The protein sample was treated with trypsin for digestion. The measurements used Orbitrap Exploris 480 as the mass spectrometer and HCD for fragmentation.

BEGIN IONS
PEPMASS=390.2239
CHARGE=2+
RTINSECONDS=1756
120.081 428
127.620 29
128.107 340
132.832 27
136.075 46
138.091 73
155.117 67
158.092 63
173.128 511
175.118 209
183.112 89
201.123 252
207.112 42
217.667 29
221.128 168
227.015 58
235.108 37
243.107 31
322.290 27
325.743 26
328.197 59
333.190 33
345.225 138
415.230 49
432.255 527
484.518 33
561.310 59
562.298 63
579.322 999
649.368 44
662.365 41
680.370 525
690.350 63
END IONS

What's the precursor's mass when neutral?
A neutral mass of 778.433 Da follows from (m/z − 1.00728) × 2.

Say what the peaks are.
imm(F) = 120.081, y1-NH3 = 158.092, a2 = 173.128, y1 = 175.118, b2-H2O = 183.112, b2 = 201.123, FS-CO internal = 207.112, FS internal = 235.108, y3-NH3 = 328.197, y3 = 345.225, y4-NH3 = 415.230, y4 = 432.255, y5-H2O = 561.310, y5-NH3 = 562.298, y5 = 579.322, y6-H2O = 662.365, y6 = 680.370

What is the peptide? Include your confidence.
VTFSGLR
Confidence in the match: 98%

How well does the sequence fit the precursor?
Theoretical m/z 390.2241; mass error -0.6 ppm.